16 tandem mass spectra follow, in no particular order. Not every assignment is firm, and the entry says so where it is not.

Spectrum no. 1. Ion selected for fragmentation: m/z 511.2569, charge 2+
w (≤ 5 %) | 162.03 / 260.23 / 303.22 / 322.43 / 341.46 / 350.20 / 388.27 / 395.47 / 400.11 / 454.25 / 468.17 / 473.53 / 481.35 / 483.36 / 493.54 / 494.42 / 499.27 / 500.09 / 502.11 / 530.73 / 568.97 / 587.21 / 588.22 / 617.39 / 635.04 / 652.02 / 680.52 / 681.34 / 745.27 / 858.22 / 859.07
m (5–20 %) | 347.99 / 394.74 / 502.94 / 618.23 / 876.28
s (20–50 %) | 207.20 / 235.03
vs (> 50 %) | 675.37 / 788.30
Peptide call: unassigned

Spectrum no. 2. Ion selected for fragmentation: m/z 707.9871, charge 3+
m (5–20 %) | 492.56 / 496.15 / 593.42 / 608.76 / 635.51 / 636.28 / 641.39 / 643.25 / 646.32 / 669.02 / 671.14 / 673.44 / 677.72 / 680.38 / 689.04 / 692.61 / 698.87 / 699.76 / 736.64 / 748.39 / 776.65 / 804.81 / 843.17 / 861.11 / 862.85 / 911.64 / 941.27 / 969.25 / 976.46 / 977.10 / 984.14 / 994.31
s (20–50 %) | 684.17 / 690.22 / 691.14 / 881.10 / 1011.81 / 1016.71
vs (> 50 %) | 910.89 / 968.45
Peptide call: no reliable match

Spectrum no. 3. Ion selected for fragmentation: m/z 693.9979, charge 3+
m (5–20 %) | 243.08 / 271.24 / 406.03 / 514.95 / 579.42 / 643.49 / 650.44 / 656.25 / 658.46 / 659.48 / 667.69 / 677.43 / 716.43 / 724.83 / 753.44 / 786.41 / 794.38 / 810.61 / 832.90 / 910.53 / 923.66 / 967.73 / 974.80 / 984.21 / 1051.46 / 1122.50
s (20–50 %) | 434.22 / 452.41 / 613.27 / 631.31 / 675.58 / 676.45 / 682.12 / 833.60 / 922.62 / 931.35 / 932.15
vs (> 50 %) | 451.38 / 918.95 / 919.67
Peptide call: no reliable match

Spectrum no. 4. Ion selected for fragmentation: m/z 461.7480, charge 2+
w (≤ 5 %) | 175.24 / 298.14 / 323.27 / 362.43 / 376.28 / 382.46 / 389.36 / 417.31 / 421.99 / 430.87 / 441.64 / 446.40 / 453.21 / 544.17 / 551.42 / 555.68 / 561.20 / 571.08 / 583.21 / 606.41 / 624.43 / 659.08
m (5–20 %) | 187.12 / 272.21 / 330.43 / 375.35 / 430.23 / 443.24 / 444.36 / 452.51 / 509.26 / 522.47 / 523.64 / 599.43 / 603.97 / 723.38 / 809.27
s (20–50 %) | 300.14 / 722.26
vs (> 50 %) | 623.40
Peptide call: LWNFSAGK, probability 85%; other, probability 15%
Modified residues: none
Monoisotopic mass: 921.4709 Da
Bond coverage: 4 of 7
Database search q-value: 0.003
Residues the ladder does not order: S5-K8
Assigned peaks: 187.12 (y2-17); 272.21 (a2); 300.14 (b2); 452.51 (precursor-18^2+); 509.26 (y5); 544.17 (b4-17); 561.20 (b4); 606.41 (y6-17); 623.40 (y6); 624.43 (y6 isotope); 809.27 (y7)

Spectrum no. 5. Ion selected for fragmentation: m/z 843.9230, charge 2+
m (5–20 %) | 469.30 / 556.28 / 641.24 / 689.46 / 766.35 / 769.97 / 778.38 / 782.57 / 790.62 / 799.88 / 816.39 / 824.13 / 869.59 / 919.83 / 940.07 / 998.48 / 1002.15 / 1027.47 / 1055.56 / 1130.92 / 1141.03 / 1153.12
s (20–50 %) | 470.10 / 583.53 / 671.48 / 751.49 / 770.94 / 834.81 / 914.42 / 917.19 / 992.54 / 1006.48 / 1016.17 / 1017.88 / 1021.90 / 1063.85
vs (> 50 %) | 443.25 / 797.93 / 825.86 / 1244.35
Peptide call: ATC(+57.02)VSLGEVVDLPNGR, probability 90%
Modified residues: carbamidomethylation on C3
Monoisotopic mass: 1685.8407 Da
Bond coverage: 5 of 15
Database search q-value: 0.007
Residues the ladder does not order: A1-L6, V9-D11, P13-R16
Assigned peaks: 443.25 (y4); 556.28 (y5); 671.48 (y6 or b7-18); 689.46 (b7); 834.81 (precursor-18^2+); 869.59 (y8); 998.48 (y9); 1055.56 (y10); 1244.35 (b12)

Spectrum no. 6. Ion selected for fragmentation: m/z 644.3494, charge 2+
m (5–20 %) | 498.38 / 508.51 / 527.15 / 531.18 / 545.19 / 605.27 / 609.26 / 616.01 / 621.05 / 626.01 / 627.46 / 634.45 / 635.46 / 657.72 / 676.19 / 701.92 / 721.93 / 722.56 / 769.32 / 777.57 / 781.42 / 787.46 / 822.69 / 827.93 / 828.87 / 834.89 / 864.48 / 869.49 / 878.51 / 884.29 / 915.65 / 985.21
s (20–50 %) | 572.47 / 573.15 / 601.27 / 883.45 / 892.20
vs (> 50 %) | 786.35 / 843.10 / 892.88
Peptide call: not identified

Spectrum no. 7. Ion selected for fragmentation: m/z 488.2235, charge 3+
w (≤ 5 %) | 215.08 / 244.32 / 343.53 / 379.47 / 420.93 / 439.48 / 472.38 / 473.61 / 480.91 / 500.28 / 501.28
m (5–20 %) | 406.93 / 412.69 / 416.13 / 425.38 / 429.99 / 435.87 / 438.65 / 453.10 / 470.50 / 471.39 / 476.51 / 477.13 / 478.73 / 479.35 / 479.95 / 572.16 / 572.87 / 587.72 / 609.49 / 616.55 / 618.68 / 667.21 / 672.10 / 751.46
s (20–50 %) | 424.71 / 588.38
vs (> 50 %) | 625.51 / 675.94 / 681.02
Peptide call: no confident match

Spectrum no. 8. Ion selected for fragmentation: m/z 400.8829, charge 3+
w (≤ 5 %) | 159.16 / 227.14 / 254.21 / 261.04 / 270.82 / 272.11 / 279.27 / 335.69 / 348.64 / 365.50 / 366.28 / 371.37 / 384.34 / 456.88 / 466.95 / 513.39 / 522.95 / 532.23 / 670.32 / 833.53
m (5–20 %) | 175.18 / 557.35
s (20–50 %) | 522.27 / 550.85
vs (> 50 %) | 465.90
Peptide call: AGAAWGRARER, probability 65%; other, probability 35%
Assigned peaks: 159.16 (immonium W); 175.18 (y1); 465.90 (y7^2+)

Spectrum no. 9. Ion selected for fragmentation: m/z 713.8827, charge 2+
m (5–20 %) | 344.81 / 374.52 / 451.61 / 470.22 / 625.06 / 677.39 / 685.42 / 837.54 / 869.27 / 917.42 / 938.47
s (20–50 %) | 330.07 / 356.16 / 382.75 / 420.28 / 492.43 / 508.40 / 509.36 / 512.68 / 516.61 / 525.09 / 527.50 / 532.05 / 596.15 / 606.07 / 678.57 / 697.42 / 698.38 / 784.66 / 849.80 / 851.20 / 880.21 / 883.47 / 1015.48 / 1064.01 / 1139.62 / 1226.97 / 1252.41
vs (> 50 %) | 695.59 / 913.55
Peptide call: TVSLLEEYFGIR, probability 80%; other, probability 20%
Assigned peaks: 492.43 (y4); 784.66 (y6); 913.55 (y7); 917.42 (b8-18); 1139.62 (y9 or b10); 1226.97 (y10)

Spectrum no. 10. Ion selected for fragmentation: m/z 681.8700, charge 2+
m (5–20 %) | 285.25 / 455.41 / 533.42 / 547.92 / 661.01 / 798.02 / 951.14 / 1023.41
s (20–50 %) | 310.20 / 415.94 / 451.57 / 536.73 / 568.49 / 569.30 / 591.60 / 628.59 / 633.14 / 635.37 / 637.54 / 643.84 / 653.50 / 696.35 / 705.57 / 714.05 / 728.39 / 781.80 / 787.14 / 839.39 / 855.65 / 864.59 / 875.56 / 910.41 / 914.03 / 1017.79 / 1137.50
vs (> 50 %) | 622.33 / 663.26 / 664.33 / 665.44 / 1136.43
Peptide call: IILLDC(+57.02)PVEYK, probability 85%; other, probability 15%
Modified residues: carbamidomethylation on C6
Monoisotopic mass: 1361.7265 Da
Bond coverage: 6 of 10
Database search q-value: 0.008
Residues the ladder does not order: P7-E9, Y10-K11
Assigned peaks: 310.20 (y2); 568.49 (b5); 635.37 (y5); 728.39 (b6); 910.41 (y7); 1023.41 (y8); 1136.43 (y9); 1137.50 (y9 isotope)

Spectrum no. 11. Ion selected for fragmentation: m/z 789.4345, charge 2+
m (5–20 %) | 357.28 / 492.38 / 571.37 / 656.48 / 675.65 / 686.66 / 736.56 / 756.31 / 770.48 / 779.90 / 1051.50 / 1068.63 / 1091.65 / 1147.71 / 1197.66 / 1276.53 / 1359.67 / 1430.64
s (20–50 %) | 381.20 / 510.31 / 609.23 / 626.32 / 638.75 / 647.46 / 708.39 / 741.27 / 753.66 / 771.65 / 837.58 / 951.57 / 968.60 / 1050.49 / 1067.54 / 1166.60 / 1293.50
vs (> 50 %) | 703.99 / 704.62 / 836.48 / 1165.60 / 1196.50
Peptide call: unidentified

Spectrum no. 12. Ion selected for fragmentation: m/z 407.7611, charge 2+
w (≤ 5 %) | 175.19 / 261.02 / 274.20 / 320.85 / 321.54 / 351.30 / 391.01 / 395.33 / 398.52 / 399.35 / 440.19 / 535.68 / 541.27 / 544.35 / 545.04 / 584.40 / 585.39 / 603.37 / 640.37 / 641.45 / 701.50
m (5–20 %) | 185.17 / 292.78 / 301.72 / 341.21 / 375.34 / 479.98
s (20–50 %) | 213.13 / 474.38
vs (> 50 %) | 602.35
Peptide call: IVQVTVR, probability 98%
Modified residues: none
Monoisotopic mass: 813.5072 Da
Bond coverage: 6 of 6
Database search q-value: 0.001
Residues the ladder does not order: none
Assigned peaks: 175.19 (y1); 185.17 (a2); 213.13 (b2); 274.20 (y2); 292.78 (y5-18^2+); 301.72 (y5^2+); 341.21 (b3); 375.34 (y3); 440.19 (b4); 474.38 (y4); 585.39 (y5-17); 602.35 (y5); 603.37 (y5 isotope); 640.37 (b6); 701.50 (y6)

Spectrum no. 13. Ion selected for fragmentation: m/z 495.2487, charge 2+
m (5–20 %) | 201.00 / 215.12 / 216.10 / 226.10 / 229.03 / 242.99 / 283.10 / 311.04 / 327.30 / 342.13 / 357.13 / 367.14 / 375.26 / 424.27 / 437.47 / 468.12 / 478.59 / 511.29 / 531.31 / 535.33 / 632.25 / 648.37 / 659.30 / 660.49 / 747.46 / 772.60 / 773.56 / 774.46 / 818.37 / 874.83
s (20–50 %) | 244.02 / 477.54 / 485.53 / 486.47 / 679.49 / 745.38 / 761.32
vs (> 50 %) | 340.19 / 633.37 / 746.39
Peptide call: DQIEESLR, probability 80%; other, probability 20%
Assigned peaks: 216.10 (a2); 226.10 (b2-18); 244.02 (b2); 340.19 (b3-17); 357.13 (b3); 375.26 (y3); 468.12 (b4-18); 486.47 (precursor-18^2+); 633.37 (y5); 746.39 (y6); 747.46 (y6 isotope)

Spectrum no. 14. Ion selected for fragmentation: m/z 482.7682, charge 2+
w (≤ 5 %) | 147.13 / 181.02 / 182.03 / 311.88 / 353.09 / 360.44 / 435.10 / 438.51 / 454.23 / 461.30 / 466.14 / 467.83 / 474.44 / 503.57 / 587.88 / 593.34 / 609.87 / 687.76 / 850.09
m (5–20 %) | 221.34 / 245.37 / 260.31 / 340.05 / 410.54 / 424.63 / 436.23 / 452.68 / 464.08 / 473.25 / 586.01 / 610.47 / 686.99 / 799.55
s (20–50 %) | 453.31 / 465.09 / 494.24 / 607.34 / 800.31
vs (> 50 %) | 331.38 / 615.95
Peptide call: EDILYAIK, probability 95%
Modified residues: none
Monoisotopic mass: 963.5277 Da
Bond coverage: 5 of 7
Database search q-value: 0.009
Residues the ladder does not order: E1-I3
Assigned peaks: 147.13 (y1); 260.31 (y2); 331.38 (y3); 340.05 (b3-18); 453.31 (b4-18); 454.23 (b4-18 isotope); 494.24 (y4); 607.34 (y5)

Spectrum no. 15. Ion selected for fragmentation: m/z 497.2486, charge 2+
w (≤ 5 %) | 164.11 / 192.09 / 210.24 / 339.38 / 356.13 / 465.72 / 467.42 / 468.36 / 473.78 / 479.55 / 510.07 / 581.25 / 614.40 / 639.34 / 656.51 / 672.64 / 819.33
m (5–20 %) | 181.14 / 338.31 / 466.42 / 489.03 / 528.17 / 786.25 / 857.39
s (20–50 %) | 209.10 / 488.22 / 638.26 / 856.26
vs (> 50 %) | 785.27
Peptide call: none found

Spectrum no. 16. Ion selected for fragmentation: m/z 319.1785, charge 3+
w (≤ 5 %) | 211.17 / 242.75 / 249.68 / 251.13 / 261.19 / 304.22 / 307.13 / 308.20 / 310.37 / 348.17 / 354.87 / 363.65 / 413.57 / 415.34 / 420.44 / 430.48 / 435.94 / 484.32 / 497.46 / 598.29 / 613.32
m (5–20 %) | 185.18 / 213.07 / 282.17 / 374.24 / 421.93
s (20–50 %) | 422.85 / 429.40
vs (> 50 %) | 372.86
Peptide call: none found

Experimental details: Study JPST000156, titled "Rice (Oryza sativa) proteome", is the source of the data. The material is from Oryza sativa. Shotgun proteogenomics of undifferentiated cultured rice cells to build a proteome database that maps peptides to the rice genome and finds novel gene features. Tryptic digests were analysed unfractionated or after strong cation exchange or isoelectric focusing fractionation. The protease used was trypsin. Analysis was carried out on LTQ Orbitrap. Fragments were measured at unit resolution, so match them within 0.5 m/z.